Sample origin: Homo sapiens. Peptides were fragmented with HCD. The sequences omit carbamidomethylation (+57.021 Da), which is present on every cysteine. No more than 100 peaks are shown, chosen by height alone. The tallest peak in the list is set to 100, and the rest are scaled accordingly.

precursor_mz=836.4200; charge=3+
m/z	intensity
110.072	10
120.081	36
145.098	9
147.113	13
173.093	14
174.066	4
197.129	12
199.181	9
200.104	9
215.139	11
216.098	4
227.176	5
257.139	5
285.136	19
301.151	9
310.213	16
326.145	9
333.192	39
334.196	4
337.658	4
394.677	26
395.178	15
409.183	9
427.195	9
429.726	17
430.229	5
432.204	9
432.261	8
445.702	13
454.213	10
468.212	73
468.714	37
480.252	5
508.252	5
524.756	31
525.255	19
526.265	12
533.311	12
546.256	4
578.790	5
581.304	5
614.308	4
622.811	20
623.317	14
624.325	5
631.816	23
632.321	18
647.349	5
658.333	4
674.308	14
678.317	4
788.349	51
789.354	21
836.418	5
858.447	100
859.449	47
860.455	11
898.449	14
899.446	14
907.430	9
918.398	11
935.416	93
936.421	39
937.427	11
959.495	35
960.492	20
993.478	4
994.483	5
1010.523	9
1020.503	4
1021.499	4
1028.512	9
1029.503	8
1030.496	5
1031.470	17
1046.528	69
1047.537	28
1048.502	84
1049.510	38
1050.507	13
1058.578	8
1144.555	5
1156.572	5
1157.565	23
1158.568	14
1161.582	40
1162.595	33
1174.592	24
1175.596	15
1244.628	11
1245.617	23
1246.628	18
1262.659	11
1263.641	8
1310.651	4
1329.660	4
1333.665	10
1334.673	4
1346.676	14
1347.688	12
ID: HFFNQNFLLTAQSTPNNTVWK [99%]
PTMs: none; Chemical formula: C116H167N31O32; Theoretical neutral mass: 2506.2393 Da; Precursor error: -0.5 ppm; Intensity explained: 90%; Cleavages seen: 18 of 20; Source protein: NTF2-related export protein 2 (NXT2, Q9NPJ8); Protein positions: 108-128; Organism: Homo sapiens; Observed mass: 2506.238 Da; Order not shown by the fragments: H1-F2, P15-N16
Fragment ions: 147.113 -> y1, 333.192 -> y2, 432.261 -> y3, 533.311 -> y4, 647.349 -> y5, 858.447 -> y7, 429.726 -> y7²⁺, 959.495 -> y8, 480.252 -> y8²⁺, 1046.528 -> y9, 1174.592 -> y10, 1245.617 -> y11, 1346.676 -> y12, 285.136 -> b2, 432.204 -> b3, 546.256 -> b4, 674.308 -> b5, 337.658 -> b5²⁺, 788.349 -> b6, 394.677 -> b6²⁺, 935.416 -> b7, 468.212 -> b7²⁺, 1048.502 -> b8, 524.756 -> b8²⁺, 1161.582 -> b9, 581.304 -> b9²⁺, 631.816 -> b10²⁺, 1333.665 -> b11, 1028.512 -> y9-H2O, 1156.572 -> y10-H2O, 1157.565 -> y10-NH3, 578.790 -> y10-H2O²⁺, 614.308 -> y11-H2O²⁺, 1329.660 -> y12-NH3, 918.398 -> b7-NH3, 1031.470 -> b8-NH3, 1144.555 -> b9-NH3, 1244.628 -> b10-H2O, 622.811 -> b10-H2O²⁺, 658.333 -> b11-H2O²⁺, 257.139 -> a2, 1020.503 -> a8, 836.418 -> prec³⁺, 145.098 -> TA-CO internal, 173.093 -> TA internal, 197.129 -> LT-H2O internal, 199.181 -> LL-CO internal, 200.104 -> AQ internal, 215.139 -> LT internal, 216.098 -> QS internal, 227.176 -> LL internal, 301.151 -> TAQ internal, 326.145 -> PNN internal, 427.195 -> TPNN internal, 526.265 -> PNNTV internal, 110.072 -> H immonium, 120.081 -> F immonium, 334.196 -> y2+i, 395.178 -> b6²⁺+i, 430.229 -> y7²⁺+i, 468.714 -> b7²⁺+i, 525.255 -> b8²⁺+i, 623.317 -> b10-H2O²⁺+i, 632.321 -> b10²⁺+i, 789.354 -> b6+i, 859.449 -> y7+i, 860.455 -> y7+2i, 936.421 -> b7+i, 937.427 -> b7+2i, 960.492 -> y8+i, 1021.499 -> a8+i, 1047.537 -> y9+i, 1049.510 -> b8+i, 1050.507 -> b8+2i, 1158.568 -> y10-NH3+i, 1162.595 -> b9+i, 1175.596 -> y10+i, 1246.628 -> y11+i, 1334.673 -> b11+i, 1347.688 -> y12+i